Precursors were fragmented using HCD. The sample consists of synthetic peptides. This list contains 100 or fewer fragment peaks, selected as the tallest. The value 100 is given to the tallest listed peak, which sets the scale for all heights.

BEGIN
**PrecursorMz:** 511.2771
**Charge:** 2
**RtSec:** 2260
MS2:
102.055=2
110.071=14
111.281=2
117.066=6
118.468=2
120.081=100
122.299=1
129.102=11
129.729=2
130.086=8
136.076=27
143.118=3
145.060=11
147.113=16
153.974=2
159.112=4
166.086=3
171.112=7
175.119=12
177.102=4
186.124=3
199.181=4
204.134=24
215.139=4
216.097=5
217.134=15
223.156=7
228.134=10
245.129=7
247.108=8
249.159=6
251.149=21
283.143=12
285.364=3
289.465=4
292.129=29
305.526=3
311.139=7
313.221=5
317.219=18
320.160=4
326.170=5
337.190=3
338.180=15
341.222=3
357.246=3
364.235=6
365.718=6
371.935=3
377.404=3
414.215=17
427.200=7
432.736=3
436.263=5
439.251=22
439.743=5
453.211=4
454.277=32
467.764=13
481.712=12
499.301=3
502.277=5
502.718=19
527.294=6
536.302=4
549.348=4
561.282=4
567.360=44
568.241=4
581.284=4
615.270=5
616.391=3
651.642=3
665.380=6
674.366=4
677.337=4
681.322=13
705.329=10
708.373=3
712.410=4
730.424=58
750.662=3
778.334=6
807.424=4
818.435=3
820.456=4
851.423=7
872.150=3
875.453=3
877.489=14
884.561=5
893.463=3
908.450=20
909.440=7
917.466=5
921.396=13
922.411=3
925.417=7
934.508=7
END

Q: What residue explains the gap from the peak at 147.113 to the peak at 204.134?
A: The match is glycine (G): gap 57.021, residue mass 57.021.

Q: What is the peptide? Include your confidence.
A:
1. SGFYLHLGK 0.99

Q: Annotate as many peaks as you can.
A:
m/z 120.081: imm(F)
m/z 730.424: y6
m/z 567.360: y5
m/z 454.277: y4
m/z 292.129: b3
m/z 136.076: imm(Y)
m/z 204.134: y2
m/z 439.251: y7++
m/z 251.149: int. LH
m/z 317.219: y3
m/z 414.215: int. YLH
m/z 147.113: y1
m/z 110.071: imm(H)
m/z 877.489: y7
m/z 467.764: y8++
m/z 283.143: int. FY-CO
m/z 129.102: y1-H2O
m/z 145.060: b2
m/z 705.329: b6
m/z 130.086: y1-NH3
m/z 311.139: int. FY
m/z 934.508: y8
m/z 171.112: int. LG
m/z 223.156: int. LH-CO
m/z 365.718: y6++
m/z 117.066: a2
m/z 527.294: int. YLHL
m/z 364.235: int. LHL
m/z 502.277: p-H2O++
m/z 561.282: int. FYLH
m/z 677.337: a6
m/z 818.435: b7
m/z 143.118: int. LG-CO
m/z 186.124: y2-H2O
m/z 875.453: b8